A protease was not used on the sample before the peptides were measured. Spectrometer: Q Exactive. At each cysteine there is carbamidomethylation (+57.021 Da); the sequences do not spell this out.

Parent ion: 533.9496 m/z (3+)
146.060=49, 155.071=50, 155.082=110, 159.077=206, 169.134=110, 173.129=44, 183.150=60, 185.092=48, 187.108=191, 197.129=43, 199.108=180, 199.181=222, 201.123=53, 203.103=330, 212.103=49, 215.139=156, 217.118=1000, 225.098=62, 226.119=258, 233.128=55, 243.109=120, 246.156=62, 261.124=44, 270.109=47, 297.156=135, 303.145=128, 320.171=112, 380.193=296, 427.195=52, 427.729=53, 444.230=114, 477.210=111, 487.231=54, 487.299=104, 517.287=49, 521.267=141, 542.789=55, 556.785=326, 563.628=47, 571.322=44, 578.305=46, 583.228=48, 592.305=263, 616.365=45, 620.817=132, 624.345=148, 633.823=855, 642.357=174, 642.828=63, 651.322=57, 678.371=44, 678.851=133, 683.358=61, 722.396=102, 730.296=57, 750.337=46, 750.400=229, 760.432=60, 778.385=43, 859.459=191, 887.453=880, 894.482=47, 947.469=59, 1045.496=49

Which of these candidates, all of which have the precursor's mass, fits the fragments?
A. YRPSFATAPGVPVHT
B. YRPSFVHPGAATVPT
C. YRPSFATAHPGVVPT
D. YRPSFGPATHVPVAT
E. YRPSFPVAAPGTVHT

Answer: B

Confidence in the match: 0.99
Ion assignments: 155.082 = int. PG; 169.134 = int. VP-CO; 173.129 = int. TV-CO; 185.092 = int. PS; 197.129 = int. VP; 199.108 = y2-H2O+; 201.123 = int. TV; 217.118 = y2+; 226.119 = int. PGA; 297.156 = int. PGAA; 303.145 = b2-NH3+; 320.171 = b2+; 444.230 = b7++; 487.231 = b4-NH3+; 521.267 = b9++; 556.785 = b10++; 592.305 = b11++; 633.823 = b12-H2O++; 642.828 = b12++; 651.322 = b5+; 683.358 = b13-H2O++; 722.396 = a6+; 750.400 = b6+; 859.459 = a7+; 887.453 = b7+